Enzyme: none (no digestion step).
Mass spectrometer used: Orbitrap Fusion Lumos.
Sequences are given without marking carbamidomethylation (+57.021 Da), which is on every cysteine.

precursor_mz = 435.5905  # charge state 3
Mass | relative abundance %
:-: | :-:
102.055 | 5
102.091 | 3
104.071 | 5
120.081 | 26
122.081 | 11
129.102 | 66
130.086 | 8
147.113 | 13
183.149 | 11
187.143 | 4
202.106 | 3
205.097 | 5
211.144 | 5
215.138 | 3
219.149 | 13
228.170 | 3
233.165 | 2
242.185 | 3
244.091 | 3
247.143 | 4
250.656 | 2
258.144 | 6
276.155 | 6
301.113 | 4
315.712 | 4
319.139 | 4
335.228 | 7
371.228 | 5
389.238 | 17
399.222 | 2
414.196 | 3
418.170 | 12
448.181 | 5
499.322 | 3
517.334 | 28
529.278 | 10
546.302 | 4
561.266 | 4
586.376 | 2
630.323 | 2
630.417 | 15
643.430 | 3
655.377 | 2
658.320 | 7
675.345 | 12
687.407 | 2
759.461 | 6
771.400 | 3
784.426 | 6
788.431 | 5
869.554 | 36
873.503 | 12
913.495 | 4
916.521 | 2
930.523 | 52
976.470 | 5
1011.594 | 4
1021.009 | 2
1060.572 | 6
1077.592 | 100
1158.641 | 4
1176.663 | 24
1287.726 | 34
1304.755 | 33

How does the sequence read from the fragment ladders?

A neutral mass of 1303.750 Da follows from the precursor at m/z 435.5905 with charge 3+.

y ladder, starting at 19.018 for water plus a proton, read from the C-terminus:
y1 147.113: +128.095 = K
y2 276.155: +129.042 = E
y3 389.238: +113.083 = L/I
y4 517.334: +128.096 = K
y5 630.417: +113.083 = L/I
y6 759.461: +129.044 = E
y7 873.503: +114.042 = N
y8 930.523: +57.020 = G
y9 1077.592: +147.069 = F
y10 1176.663: +99.071 = V
How far from the last y ion to MH+? 128.09 = K

The b series goes from the N-terminus, and its starting value is a proton (1.007):
b2 228.170: +227.163 = a gap that may be K + V (this step gives no order)
b? 546.302: +318.132 = a stretch that the mass alone does not identify
b? 675.345: +129.043 = E
b? 788.431: +113.086 = L/I
b? 916.521: +128.090 = K
b? 1158.641: +242.120 = a gap that may be E + L/I, or K + N, or N + Q (this step gives no order)
The last b ion falls 128.11 short of MH+ minus water, which corresponds to K

Spectrum assigned to KVFGNEIKLEK (calc. 1303.750 Da). The ladders do not distinguish L from I.

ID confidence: 99%
Peak annotations: 102.055: imm. E, 120.081: imm. F, 129.102: y1-H2O, 130.086: y1-NH3, 147.113: y1, 205.097: int(FG), 211.144: b2-NH3, 219.149: int(VF-CO), 228.170: b2, 242.185: int(IK), 244.091: int(NE), 247.143: int(VF), 250.656: y4-NH3^2+, 258.144: y2-H2O, 276.155: y2, 301.113: int(GNE), 315.712: y5^2+, 319.139: int(FGN), 371.228: y3-H2O, 389.238: y3, 414.196: int(GNEI), 448.181: int(FGNE), 499.322: y4-H2O, 517.334: y4, 529.278: b5-NH3, 546.302: b5, 630.417: y5, 658.320: b6-NH3, 675.345: b6, 759.461: y6, 771.400: b7-NH3, 788.431: b7, 873.503: y7, 913.495: y8-NH3, 916.521: b8, 930.523: y8, 1011.594: b9-H2O, 1060.572: y9-NH3, 1077.592: y9, 1158.641: b10, 1176.663: y10, 1304.755: parent